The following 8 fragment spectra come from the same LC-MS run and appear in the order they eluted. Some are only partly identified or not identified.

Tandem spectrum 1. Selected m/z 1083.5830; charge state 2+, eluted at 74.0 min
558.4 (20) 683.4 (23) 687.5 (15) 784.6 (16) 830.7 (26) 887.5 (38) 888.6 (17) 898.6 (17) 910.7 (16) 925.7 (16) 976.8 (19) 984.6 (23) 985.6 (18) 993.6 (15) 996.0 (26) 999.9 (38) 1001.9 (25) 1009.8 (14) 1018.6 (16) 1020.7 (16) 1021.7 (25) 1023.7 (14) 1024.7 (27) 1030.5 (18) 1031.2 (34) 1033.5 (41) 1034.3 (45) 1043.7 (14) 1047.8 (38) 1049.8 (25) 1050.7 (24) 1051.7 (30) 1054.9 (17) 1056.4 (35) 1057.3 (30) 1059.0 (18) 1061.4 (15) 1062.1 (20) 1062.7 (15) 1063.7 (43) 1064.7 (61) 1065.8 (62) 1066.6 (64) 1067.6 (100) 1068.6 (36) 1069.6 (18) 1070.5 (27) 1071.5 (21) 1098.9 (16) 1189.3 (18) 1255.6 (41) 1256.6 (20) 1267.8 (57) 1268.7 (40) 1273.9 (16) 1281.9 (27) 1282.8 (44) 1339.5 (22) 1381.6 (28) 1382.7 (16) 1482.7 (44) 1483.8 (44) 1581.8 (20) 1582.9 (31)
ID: GEQLGVVTNWPPSLEAALQR via the M+1 peak
Conf.: 0.90
Share of listed intensity explained: 29% | Bond coverage: 9 of 19 | Source protein: Disco interacting protein 2 homolog C (Dip2c, E9PWR4) | Neutral mass: 2165.151 Da (M+1 peak)
Marked peaks: 558.4 (y5) | 683.4 (b7) | 687.5 (y6) | 784.6 (b8) | 887.5 (y8) | 888.6 (y8 13C) | 898.6 (b9) | 984.6 (y9) | 985.6 (y9 13C) | 1054.9 (y19(2+)) | 1066.6 (b10-H2O) | 1267.8 (y11) | 1268.7 (y11 13C) | 1381.6 (y12) | 1382.7 (y12 13C) | 1482.7 (y13) | 1483.8 (y13 13C) | 1581.8 (y14)

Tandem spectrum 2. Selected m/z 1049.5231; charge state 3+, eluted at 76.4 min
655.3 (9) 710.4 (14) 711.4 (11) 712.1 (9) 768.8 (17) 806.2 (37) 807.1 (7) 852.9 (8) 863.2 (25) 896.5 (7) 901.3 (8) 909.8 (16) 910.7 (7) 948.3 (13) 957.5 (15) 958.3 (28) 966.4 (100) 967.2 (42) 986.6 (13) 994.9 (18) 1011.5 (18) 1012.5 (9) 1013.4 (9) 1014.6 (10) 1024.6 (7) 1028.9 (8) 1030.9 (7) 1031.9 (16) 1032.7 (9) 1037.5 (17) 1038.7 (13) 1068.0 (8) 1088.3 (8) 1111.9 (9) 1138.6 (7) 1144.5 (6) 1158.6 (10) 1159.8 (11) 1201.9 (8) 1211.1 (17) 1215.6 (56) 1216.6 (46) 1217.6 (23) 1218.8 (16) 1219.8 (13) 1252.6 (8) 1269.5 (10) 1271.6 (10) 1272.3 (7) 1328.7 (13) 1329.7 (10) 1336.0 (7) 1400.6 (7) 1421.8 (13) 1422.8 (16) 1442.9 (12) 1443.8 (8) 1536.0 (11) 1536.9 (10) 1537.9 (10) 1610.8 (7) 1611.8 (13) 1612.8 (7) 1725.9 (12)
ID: FQEHLQLQNLGIN[Deamidated]PANIGFSTLTMESDK
Conf.: 0.65
Other possibilities: FQEHLQLQNLGINPAN[Deamidated]IGFSTLTMESDK (0.20); FQEHLQLQN[Deamidated]LGINPANIGFSTLTMESDK (0.10)
Too few site-determining ions to place the modification firmly.
Neutral mass: 3145.547 Da
Marked peaks for the first candidate: 655.3 (b5) | 710.4 (y6) | 806.2 (y15(2+)) | 852.9 (b15(2+)) | 896.5 (b7) | 966.4 (b17(2+)) | 1011.5 (y9) | 1012.5 (y9 13C) | 1024.6 (b8) | 1138.6 (b9) | 1158.6 (y10) | 1215.6 (y11) | 1216.6 (y11 13C) | 1328.7 (y12) | 1329.7 (y12 13C) | 1421.8 (b12) | 1610.8 (y15) | 1725.9 (y16)

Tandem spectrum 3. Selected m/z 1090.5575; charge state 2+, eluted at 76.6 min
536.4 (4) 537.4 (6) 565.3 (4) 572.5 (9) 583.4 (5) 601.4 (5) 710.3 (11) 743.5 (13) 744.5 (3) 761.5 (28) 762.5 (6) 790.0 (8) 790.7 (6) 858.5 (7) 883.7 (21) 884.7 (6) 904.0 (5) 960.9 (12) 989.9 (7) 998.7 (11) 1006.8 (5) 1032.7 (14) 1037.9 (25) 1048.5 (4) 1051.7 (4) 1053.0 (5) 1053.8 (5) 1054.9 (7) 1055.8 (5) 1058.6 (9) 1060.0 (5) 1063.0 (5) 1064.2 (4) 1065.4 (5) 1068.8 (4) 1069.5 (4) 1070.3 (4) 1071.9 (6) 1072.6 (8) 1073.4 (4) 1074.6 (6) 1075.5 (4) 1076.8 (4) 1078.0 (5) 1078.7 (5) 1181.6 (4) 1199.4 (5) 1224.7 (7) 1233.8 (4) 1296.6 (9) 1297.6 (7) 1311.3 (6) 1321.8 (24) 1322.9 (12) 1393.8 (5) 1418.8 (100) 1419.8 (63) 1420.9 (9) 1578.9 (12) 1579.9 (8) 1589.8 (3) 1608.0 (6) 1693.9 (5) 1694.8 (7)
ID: N[Deamidated]GSLLDC[Carbamidomethyl]PPPEDPTIAQLLK via the M+1 peak
Conf.: 0.90
Share of listed intensity explained: 66% | Bond coverage: 11 of 19 | Source protein: Phosphoinositide 3-kinase regulatory subunit 4 (Pik3r4, Q8VD65) | Neutral mass: 2179.100 Da (M+1 peak)
Marked peaks: 572.5 (y5) | 583.4 (b6-H2O) | 601.4 (b6) | 710.3 (y13(2+)) | 743.5 (b7-H2O) | 761.5 (b7) | 762.5 (b7 13C) | 790.0 (y14(2+)) | 858.5 (b8) | 883.7 (y8) | 884.7 (y8 13C) | 960.9 (y17(2+)) | 998.7 (y9) | 1032.7 (y19(2+)) | 1181.6 (b11) | 1224.7 (y11) | 1296.6 (b12) | 1297.6 (b12 13C) | 1321.8 (y12) | 1322.9 (y12 13C) | 1393.8 (b13) | 1418.8 (y13) | 1419.8 (y13 13C) | 1578.9 (y14) | 1589.8 (b15-H2O) | 1693.9 (y15) | 1694.8 (y15 13C)

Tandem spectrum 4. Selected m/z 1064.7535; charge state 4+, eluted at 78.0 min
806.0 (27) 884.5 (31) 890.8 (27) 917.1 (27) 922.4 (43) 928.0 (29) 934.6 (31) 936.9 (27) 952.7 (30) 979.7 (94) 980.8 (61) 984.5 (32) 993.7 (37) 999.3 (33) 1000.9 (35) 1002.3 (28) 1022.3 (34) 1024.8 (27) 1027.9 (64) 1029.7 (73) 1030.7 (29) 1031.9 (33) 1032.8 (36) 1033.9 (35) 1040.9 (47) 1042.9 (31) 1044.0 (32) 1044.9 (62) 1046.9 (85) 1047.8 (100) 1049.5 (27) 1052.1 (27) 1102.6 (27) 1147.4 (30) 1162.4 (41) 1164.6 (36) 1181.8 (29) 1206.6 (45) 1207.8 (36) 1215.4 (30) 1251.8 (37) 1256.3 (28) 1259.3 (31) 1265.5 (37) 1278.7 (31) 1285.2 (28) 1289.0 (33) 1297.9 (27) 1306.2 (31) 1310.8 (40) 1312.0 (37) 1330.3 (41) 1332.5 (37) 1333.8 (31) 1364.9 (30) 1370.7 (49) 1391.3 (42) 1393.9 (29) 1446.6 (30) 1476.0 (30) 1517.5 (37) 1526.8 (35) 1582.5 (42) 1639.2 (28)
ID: TASAKPDVALLDTQDVENMSDDDGWQFVNLGDQQSFGIK via the M+1 peak
Conf.: 0.55
Other possibilities: TASAKPDVALLDTQDVENMSDDDGWQFVN[Deamidated]LGDQQSFGIK (0.15); TASAKPDVALLDTQDVENMSDDDGWQ[Deamidated]FVNLGDQQSFGIK (0.10); TASAKPDVALLDTQDVEN[Deamidated]MSDDDGWQFVNLGDQQSFGIK (0.10)
A deamidated peptide is hard to tell from a heavier isotope of the unmodified one.
Source protein: Ran-binding protein 6 (Ranbp6, Q8BIV3) | Neutral mass: 4254.985 Da (M+1 peak)
Marked peaks for the first candidate: 922.4 (y8) | 979.7 (y9) | 980.8 (y9 13C) | 1000.9 (b19(2+)) | 1044.0 (b20(2+)) | 1049.5 (b11-H2O) | 1206.6 (y11) | 1207.8 (y11 13C) | 1364.9 (y24(2+)) | 1476.0 (b27(2+)) | 1526.8 (b15) | 1582.5 (b29(2+)) | 1639.2 (b30(2+))

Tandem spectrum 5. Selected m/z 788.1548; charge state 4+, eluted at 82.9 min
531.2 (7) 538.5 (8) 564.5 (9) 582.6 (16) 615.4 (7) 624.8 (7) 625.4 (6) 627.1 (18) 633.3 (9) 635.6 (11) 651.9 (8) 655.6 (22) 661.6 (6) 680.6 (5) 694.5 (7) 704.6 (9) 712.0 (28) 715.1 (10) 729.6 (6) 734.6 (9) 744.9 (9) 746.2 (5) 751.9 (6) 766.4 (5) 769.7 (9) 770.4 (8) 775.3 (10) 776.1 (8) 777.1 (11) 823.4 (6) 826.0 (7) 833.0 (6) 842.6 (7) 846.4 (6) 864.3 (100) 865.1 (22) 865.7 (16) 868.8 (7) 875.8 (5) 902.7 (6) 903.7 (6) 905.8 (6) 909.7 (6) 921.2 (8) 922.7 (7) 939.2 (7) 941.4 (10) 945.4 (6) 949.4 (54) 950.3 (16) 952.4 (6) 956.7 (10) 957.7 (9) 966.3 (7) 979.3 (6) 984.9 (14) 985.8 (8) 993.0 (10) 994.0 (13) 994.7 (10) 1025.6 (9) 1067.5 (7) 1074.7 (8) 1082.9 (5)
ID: VAM[Oxidation]NVYELSSAAGLPC[Carbamidomethyl]EIDPALVVALSSQK via the M+1 peak
Conf.: 0.55
Neutral mass: 3148.590 Da (M+1 peak)
Marked peaks: 531.2 (b5) | 633.3 (y6) | 823.4 (b7) | 864.3 (y16(2+)) | 949.4 (y18(2+)) | 984.9 (y19(2+))

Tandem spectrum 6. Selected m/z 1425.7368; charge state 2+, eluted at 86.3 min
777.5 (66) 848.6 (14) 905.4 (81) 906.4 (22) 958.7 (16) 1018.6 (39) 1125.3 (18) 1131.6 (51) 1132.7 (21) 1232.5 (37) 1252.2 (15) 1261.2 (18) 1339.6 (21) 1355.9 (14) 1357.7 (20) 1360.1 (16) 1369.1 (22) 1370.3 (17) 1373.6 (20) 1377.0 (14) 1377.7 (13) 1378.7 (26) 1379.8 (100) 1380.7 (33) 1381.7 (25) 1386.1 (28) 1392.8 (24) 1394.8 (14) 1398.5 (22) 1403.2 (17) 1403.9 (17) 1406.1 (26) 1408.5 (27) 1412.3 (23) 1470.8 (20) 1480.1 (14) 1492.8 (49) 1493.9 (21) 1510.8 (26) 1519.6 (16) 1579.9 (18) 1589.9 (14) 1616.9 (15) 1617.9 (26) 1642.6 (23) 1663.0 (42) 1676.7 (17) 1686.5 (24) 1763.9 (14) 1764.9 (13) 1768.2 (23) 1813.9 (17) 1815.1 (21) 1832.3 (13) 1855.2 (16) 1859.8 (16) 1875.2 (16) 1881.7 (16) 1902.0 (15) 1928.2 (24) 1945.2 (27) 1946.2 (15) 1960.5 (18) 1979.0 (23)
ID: MVVTAVGVNSQTGIIFTLLGAGGEEEEK via the M+1 peak
Conf.: 0.99
Share of listed intensity explained: 54% | Bond coverage: 14 of 27 | Neutral mass: 2849.459 Da (M+1 peak)
Marked peaks: 777.5 (y7) | 848.6 (y8) | 905.4 (y9) | 906.4 (y9 13C) | 958.7 (b10) | 1018.6 (y10) | 1125.3 (y22(2+)) | 1131.6 (y11) | 1132.7 (y11 13C) | 1232.5 (y12) | 1357.7 (b14) | 1360.1 (y27(2+)) | 1379.8 (y13) | 1380.7 (y13 13C) | 1470.8 (b15) | 1492.8 (y14) | 1493.9 (y14 13C) | 1589.9 (a16) | 1617.9 (b16) | 1663.0 (y16) | 1763.9 (y17) | 1764.9 (y17 13C) | 1815.1 (b18-NH3) | 1928.2 (b19-NH3) | 1945.2 (b19) | 1946.2 (b19 13C) | 1979.0 (y19)

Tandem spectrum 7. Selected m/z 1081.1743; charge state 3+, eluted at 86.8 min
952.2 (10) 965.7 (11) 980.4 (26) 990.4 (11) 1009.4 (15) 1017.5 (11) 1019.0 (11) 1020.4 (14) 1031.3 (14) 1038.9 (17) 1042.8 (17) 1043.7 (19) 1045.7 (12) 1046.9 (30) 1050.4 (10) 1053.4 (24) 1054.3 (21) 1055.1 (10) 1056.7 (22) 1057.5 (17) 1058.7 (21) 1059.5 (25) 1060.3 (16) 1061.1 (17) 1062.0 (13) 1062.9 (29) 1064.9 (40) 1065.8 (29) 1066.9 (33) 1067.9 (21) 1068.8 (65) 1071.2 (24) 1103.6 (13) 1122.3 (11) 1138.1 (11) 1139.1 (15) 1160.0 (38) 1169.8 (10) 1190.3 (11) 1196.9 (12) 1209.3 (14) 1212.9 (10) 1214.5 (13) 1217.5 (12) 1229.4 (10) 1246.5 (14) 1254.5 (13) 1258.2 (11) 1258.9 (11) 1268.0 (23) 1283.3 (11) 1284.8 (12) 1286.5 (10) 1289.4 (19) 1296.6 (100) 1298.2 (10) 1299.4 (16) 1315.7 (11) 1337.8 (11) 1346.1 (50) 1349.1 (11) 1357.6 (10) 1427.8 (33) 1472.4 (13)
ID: VSSLYVGSELLNFEETVTM[Oxidation]HESDTFSFR via the M+1 peak
Conf.: 0.90
Share of listed intensity explained: 23% | Bond coverage: 7 of 27 | Neutral mass: 3240.501 Da (M+1 peak)
Marked peaks: 1046.9 (y17(2+)) | 1058.7 (b19(2+)) | 1103.6 (y18(2+)) | 1160.0 (y19(2+)) | 1296.6 (y22(2+)) | 1346.1 (y23(2+)) | 1427.8 (y24(2+))

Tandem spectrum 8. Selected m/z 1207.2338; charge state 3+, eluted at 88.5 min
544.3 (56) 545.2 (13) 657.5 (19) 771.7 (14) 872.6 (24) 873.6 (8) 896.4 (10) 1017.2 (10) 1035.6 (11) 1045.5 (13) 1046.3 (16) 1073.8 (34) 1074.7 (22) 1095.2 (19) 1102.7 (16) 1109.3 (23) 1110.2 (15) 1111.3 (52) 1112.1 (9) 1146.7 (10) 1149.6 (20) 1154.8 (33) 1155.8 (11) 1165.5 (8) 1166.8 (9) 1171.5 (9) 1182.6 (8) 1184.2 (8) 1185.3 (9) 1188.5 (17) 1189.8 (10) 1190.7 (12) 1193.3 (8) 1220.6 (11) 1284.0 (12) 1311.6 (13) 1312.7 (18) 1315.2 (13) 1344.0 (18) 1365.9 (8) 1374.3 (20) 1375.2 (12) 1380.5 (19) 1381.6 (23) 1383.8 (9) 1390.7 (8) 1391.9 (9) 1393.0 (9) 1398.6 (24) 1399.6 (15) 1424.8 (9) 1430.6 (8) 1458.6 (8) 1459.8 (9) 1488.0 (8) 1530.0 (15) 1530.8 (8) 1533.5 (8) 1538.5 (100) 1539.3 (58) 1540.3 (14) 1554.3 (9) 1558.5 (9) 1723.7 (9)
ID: NMALFEEEMDTSPM[Oxidation]VSSLLSGLANYTNLPQGSR via the M+1 peak
Conf.: 0.90
Share of listed intensity explained: 49% | Bond coverage: 12 of 32 | Source protein: Solute carrier family 12 member 5 (Slc12a5, Q91V14) | Neutral mass: 3618.680 Da (M+1 peak)
Marked peaks: 544.3 (y5) | 545.2 (y5 13C) | 657.5 (y6) | 771.7 (y7) | 872.6 (y8) | 873.6 (y8 13C) | 896.4 (y17(2+)) | 1035.6 (y9) | 1111.3 (y21(2+)) | 1149.6 (y10) | 1154.8 (y22(2+)) | 1220.6 (y11) | 1311.6 (b11) | 1374.3 (b25(2+)) | 1380.5 (b12-H2O) | 1381.6 (b12-NH3) | 1390.7 (y13) | 1393.0 (y26(2+)) | 1398.6 (b12) | 1399.6 (b12 13C) | 1424.8 (b26(2+)) | 1459.8 (y14-H2O) | 1538.5 (b28(2+)) | 1723.7 (b15-H2O)

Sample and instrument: Biological source: Mus musculus. Experimental condition: run type: fraction series; material: brain; extract: whole proteome, in-gel tryptic digest; fraction: 4. The protein sample was treated with trypsin for digestion. Spectra were recorded on LTQ Orbitrap using CID fragmentation. Fragment masses are of low resolution, good to about 0.5 m/z.